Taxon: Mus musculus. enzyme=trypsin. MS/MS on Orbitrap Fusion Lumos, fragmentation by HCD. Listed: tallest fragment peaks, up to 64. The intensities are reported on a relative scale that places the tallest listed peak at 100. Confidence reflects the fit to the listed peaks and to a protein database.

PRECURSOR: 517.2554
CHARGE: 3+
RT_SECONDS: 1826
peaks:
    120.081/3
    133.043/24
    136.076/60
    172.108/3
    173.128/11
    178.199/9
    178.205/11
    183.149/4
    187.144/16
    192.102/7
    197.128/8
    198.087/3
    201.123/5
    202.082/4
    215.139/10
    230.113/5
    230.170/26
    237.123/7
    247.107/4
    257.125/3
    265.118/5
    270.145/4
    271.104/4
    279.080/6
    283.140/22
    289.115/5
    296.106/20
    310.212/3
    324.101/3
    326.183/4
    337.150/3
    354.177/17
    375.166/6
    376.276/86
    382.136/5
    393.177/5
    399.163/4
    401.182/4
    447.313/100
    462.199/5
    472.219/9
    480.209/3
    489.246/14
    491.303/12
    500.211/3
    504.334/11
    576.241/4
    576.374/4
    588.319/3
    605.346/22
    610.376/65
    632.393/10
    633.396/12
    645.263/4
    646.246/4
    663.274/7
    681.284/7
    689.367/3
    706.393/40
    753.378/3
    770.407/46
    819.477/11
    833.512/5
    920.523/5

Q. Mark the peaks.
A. y(1) = 376.276, y(2) = 447.313, y(3) = 610.376, y(4) = 770.407, b(2) = 265.118, b(3) = 393.177, b(4) = 480.209, b(6) = 681.284, y(4)-NH3 = 753.378, b(2)-H2O = 247.107, b(3)-H2O = 375.166, b(4)-H2O = 462.199, b(5)-H2O = 576.241, b(6)-H2O = 663.274, a(2) = 237.123, internal SN = 202.082, internal TQ = 230.113, internal SNS-H2O = 271.104, internal SNS = 289.115, internal C[+57.0215]Y-CO = 296.106, internal C[+57.0215]Y = 324.101, immonium C(cam) = 133.043, immonium Y = 136.076, intact tag = 230.170

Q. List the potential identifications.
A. YTQSNSVC[+57.0215]YAK[+229.1629]
Assignment confidence: confident, 99%

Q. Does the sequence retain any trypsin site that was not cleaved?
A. The peptide contains none.

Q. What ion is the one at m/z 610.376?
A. That peak, m/z 610.376, is y(3): the last 3 residues (YAK), charge 1+.

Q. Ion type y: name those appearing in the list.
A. y1, y2, y3 and y4.

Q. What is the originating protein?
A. Bifunctional purine biosynthesis protein ATIC (Atic, Q9CWJ9), residues 427 to 437.